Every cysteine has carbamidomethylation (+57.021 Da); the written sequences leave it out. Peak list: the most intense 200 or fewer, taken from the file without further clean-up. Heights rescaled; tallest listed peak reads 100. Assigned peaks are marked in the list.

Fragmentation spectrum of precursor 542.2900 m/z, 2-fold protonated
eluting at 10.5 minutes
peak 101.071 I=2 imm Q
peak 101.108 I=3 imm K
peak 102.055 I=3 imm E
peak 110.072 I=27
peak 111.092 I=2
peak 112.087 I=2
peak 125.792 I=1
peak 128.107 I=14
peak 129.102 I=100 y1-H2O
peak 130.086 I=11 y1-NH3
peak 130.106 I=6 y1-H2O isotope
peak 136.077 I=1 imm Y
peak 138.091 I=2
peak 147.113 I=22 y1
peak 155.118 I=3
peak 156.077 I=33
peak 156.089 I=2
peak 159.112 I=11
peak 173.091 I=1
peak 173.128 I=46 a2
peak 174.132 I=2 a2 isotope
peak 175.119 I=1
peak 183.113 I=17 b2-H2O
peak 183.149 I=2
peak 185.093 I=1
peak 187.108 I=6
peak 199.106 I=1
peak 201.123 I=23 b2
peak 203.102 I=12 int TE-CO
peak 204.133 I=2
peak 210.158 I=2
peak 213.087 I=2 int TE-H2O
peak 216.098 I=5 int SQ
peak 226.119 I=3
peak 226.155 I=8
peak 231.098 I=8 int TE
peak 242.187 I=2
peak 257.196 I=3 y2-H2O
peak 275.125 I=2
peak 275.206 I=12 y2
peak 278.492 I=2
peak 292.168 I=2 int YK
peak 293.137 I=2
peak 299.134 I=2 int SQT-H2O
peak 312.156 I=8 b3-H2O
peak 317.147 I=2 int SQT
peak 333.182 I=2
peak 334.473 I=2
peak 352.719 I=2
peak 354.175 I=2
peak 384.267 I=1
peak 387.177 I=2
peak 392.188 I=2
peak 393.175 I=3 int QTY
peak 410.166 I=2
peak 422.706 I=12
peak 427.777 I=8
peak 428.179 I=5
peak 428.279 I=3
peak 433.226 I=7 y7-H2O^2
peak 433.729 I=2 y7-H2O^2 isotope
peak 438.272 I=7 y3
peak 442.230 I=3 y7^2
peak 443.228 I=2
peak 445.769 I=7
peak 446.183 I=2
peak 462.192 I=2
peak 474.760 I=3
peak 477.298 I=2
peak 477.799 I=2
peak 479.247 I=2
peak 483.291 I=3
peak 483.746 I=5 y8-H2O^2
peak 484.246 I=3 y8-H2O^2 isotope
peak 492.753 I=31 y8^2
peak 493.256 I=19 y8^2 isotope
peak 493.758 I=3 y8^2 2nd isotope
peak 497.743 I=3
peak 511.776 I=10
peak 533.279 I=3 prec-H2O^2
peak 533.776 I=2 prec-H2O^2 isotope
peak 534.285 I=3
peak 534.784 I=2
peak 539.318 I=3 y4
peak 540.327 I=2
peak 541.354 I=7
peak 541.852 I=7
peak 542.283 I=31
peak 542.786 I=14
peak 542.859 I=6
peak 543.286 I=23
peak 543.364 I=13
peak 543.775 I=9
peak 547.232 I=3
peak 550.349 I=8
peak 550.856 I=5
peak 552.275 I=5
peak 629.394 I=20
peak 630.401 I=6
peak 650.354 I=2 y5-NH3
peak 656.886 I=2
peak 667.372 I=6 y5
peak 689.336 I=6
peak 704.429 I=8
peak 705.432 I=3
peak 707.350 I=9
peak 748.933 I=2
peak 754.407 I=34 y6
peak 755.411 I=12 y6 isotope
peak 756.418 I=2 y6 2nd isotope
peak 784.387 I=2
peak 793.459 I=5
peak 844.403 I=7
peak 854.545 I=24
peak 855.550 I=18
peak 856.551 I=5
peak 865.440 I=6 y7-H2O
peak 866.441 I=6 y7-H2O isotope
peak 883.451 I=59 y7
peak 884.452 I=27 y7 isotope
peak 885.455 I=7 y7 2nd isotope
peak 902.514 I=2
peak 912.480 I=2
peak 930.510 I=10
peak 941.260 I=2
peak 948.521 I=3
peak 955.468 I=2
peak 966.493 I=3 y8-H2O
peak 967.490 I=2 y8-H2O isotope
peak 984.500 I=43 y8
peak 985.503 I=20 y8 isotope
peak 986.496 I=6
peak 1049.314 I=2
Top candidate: VTESQTYKK (99%)
Chemical formula: C47H78N12O17
Calculated monoisotopic mass: 1082.5608 Da
Precursor mass error: +4.3 ppm
Matched intensity: 55%
Cleavages seen: 8 of 8
From protein: E3 ubiquitin-protein ligase HERC2 (HERC2, O95714)
Position in protein: 2545-2553
Residues the ladder does not order: none

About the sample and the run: Organism(s): Homo sapiens. The sample: strain: SUP-B15; material: cells; extract: HLA class I bound peptides (immunoprecipitation); method: Q Exactive. The fragmentation method was HCD.